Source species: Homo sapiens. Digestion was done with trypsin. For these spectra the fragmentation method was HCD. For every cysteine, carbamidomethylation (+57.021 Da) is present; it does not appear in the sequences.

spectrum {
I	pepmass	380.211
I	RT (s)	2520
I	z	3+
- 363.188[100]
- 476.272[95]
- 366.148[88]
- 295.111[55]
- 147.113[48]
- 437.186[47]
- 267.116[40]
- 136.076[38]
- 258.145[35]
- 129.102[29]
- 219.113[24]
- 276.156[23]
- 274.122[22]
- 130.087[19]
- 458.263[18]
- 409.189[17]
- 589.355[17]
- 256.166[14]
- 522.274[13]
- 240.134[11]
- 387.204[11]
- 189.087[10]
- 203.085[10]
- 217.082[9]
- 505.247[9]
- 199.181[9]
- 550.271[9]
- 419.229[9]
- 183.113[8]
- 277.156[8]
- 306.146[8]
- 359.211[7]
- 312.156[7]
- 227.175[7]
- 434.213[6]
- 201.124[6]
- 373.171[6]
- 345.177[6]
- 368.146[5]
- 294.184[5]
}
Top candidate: YMAAIILSEK (prob. 99%)
Modified residues: none | Formula: C52H87N11O15S | Share of listed intensity explained: 88% | Observed mass: 1137.611 Da | Residues whose order the peaks leave open: Y1-M2
Fragment annotation:
| m/z | ion |
|---|---|
| 129.102 | y1-H2O |
| 130.087 | y1-NH3 |
| 136.076 | Imm-Y |
| 147.113 | y1 |
| 183.113 | internal LS-H2O |
| 189.087 | internal SE-CO |
| 199.181 | internal II-CO |
| 201.124 | internal LS |
| 203.085 | internal MA |
| 217.082 | internal SE |
| 227.175 | internal II |
| 256.166 | internal AAI |
| 258.145 | y2-H2O |
| 267.116 | a2 |
| 274.122 | internal MAA |
| 276.156 | y2 |
| 295.111 | b2 |
| 345.177 | y3-H2O |
| 363.188 | y3 |
| 366.148 | b3 |
| 387.204 | internal MAAI |
| 409.189 | a4 |
| 437.186 | b4 |
| 458.263 | y4-H2O |
| 476.272 | y4 |
| 522.274 | a5 |
| 550.271 | b5 |
| 589.355 | y5 |